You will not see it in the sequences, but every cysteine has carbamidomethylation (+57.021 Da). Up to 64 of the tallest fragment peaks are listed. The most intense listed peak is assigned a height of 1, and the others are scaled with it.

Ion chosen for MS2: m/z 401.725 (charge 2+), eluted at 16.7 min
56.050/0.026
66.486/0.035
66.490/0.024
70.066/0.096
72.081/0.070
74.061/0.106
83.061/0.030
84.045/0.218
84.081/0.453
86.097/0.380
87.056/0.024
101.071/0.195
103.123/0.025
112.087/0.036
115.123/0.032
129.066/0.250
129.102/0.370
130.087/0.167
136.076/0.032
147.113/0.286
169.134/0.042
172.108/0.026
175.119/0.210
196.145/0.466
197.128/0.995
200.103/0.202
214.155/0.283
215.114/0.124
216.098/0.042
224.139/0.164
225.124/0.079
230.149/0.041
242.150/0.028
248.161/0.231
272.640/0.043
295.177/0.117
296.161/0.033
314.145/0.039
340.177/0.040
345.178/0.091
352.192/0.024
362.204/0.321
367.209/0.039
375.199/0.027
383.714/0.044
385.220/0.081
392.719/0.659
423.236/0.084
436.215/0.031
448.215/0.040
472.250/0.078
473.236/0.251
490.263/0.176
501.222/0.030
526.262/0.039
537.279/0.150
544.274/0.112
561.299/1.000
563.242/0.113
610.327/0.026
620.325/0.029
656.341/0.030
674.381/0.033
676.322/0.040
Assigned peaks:
y_1 +K 147.113
y_2 +T 248.161
y_3 +N 362.204
y_4 +Q 490.263
y_5 +A 561.299
y_6 +I 674.381
b_2 +QI 242.150
b_6 656.341
y_1-H2O 129.102
y_1-NH3 130.087
y_2-H2O 230.149
y_3-NH3 345.178
y_4-H2O 472.250
y_4-NH3 473.236
y_5-NH3 544.274
y_5-NH3^2 272.640
b_2-H2O 224.139
b_2-NH3 225.124
b_3-H2O 295.177
b_3-NH3 296.161
b_4-H2O 423.236
b_5-H2O 537.279
a_1 101.071
a_2 214.155
prec-H2O^2 392.719
internal AQ-CO 172.108
internal AQ 200.103
internal NT 216.098
internal AQN 314.145
Imm-T 74.061
Imm-Q-NH3 84.045
Imm-K-NH3 84.081
Imm-L/I 86.097
Imm-N 87.056
Proposed peptides:
1) QIAQNTK - 99%
Elemental formula: C33H59N11O12
Backbone bonds with an ion: 6 of 6
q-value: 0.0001
Protein: E3 ubiquitin-protein ligase TRIM21 (Trim21, Q62191)
Position in protein: 82-88
Organism: Mus musculus
Measured neutral mass: 801.435 Da
Residues whose order the peaks leave open: none

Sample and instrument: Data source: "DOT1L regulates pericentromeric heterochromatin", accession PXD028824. Organism(s): Mus musculus. The study asks how the histone methyltransferase DOT1L promotes transcription of pericentromeric major satellite repeats in mouse embryonic stem cells and embryos. A co-immunoprecipitation of HA-tagged DOT1L from embryonic stem cells was analysed by mass spectrometry to identify interacting proteins such as the chromatin remodeler SMARCA5. HA-DOT1L co-immunoprecipitation from mouse ESCs, eluate run on 1D SDS-PAGE, gel band in-gel trypsin digested; nanoACQUITY UPLC C18 nanoLC coupled to Q Exactive Plus, HCD data-dependent MS/MS. Sample details: material: embryonic stem cells. Proteins were subjected to digestion with trypsin. Spectrometer: Q Exactive Plus.